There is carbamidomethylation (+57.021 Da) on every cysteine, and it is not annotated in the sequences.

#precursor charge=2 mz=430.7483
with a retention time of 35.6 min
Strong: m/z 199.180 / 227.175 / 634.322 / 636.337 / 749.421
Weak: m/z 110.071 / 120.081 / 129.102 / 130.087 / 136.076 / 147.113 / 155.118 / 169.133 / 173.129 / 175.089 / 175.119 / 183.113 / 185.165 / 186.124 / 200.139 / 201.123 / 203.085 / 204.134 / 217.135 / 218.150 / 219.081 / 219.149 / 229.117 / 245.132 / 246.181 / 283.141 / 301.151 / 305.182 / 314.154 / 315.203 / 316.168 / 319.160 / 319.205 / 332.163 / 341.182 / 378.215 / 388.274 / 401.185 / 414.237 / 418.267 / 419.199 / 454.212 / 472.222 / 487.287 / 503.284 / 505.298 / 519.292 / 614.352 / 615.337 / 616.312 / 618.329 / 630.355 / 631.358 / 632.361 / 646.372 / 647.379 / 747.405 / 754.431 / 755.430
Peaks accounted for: 147.113 -> y1 +K, 218.150 -> y2 +A, 305.182 -> y3 +S, 418.267 -> y4 +L, 487.287 -> y5 +S[Dehydrated], 634.322 -> y6 +M[Oxidation], 747.405 -> y7 +L, 227.175 -> b2 +IL, 129.102 -> y1-H2O, 130.087 -> y1-NH3, 200.139 -> y2-H2O, 201.123 -> y2-NH3, 616.312 -> y6-H2O, 199.180 -> a2, 341.182 -> internal-S[Dehydrated]LSA
Peptide call: ILM[Oxidation]S[Dehydrated]LSAK
Est. probability: 0.90
Molecular formula: C38H69N9O11S
Theoretical neutral mass: 859.4837 Da
Precursor mass error: -1.9 ppm
Explained intensity: 43%
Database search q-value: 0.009
Taxon: Mus musculus

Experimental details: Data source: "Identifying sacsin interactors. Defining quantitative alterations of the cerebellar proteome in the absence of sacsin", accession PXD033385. Species in the dataset: Homo sapiens and Mus musculus. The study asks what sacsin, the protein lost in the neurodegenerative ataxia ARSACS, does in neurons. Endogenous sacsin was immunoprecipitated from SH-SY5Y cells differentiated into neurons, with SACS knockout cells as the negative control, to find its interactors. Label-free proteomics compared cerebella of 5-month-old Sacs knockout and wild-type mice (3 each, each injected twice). Experimental condition: strain: C57BL/6; material: cerebellum; genotype: wild type; extract: whole tissue lysate (8 M urea); method: Orbitrap Exploris 480. The digest was prepared with trypsin. Fragmentation was done with HCD.